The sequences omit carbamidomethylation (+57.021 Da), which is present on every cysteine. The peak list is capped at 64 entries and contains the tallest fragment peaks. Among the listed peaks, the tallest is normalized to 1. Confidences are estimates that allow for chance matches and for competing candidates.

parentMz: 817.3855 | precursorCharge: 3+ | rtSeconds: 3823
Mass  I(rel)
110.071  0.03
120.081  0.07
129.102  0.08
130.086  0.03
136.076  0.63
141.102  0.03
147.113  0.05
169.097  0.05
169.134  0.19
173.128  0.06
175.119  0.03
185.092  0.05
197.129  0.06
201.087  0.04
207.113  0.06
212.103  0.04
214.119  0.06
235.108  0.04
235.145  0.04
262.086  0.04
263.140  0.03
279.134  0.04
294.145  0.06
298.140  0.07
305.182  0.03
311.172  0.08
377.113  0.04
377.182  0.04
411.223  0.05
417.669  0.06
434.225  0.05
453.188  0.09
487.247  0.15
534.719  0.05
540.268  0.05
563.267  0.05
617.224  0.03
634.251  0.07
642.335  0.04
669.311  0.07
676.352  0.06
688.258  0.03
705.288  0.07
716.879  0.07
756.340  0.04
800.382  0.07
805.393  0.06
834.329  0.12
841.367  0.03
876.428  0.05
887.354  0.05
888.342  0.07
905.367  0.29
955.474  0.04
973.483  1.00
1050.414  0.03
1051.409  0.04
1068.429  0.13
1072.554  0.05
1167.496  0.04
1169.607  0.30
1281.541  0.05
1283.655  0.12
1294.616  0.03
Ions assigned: y1+ +K at 147.113; y3+ +SA at 305.182; y4+ +E at 434.225; y5+ +E at 563.267; y6+ +L at 676.352; y7+ +E at 805.393; y8+ +A at 876.428; y9+ +P at 973.483; y9++ at 487.247; y10+ +V at 1072.554; y11+ +P at 1169.607; y12+ +N at 1283.655; b2+ +M[Oxidation]N at 262.086; b3+ +D at 377.113; b6+ +SGL at 634.251; b7+ +A at 705.288; b8+ +E at 834.329; b9+ +A at 905.367; b10+ +Y at 1068.429; b11+ +V at 1167.496; b12+ +N at 1281.541; y1-H2O+ at 129.102; y1-NH3+ at 130.086; y9-H2O+ at 955.474; b6-NH3+ at 617.224; b7-NH3+ at 688.258; b9-CH4SO+ at 841.367; b9-H2O+ at 887.354; b9-NH3+ at 888.342; b10-H2O+ at 1050.414; b10-NH3+ at 1051.409; int PA-CO at 141.102; int PA at 169.097; int PV-CO at 169.134; int PV at 197.129; int AE at 201.087; int AY-CO at 207.113; int NP at 212.103; int VN at 214.119; int AY at 235.108; int YV-CO at 235.145; int YV at 263.140; int PAE at 298.140; int VNP at 311.172; int YVN at 377.182; int PAEL at 411.223; int PAELE at 540.268; int PAELEE at 669.311; immonium Y at 136.076
Best candidate: M[Oxidation]NDSGLAEAYVNPVPAELEESAK [99%]
Formula: C104H164N26O40S
Monoisotopic mass: 2449.1319 Da
Share of listed intensity explained: 86%
Bond coverage: 18 of 22
Measured neutral mass: 2449.135 Da
Order not fixed by the main ion series: M1-N2, S4-L6, S21-A22

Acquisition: Digestion: trypsin. Measured on Orbitrap Exploris 480 (HCD).